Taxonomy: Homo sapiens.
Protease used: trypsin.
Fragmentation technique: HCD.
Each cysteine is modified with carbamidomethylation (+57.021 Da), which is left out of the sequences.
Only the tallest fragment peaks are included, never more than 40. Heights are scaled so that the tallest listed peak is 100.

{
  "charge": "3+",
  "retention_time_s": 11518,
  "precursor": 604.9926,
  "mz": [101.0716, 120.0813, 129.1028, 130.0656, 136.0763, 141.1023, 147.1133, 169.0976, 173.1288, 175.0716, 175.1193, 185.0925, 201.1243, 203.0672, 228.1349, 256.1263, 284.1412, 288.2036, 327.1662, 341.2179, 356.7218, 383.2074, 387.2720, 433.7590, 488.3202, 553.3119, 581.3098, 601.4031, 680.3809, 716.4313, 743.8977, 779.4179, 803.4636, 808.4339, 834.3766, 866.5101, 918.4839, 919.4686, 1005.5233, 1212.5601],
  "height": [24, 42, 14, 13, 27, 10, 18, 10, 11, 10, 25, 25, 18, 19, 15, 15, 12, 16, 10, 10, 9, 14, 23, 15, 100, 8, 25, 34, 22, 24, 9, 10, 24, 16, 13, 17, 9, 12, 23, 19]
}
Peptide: VPTPWVQSDSDITVLR
Reliability: very high
Modifications: none
Calculated monoisotopic mass: 1811.9418 Da
Cleavages seen: 11 of 15
Neutral mass: 1811.956 Da
Order taken from the database: V1-W5
Fragment annotation:
488.3202,y4
601.4031,y5
175.1193,y1
581.3098,b5
716.4313,y6
803.4636,y7
101.0716,imm Q
1005.5233,y9
387.2720,y3
680.3809,b6
1212.5601,b11
203.0672,internal-SD
201.1243,internal-TV
288.2036,y2
808.4339,b7
228.1349,internal-VQ
383.2074,internal-PWV
284.1412,internal-PW
173.1288,internal-TV-CO
175.0716,internal-SD-CO
918.4839,y8
553.3119,a5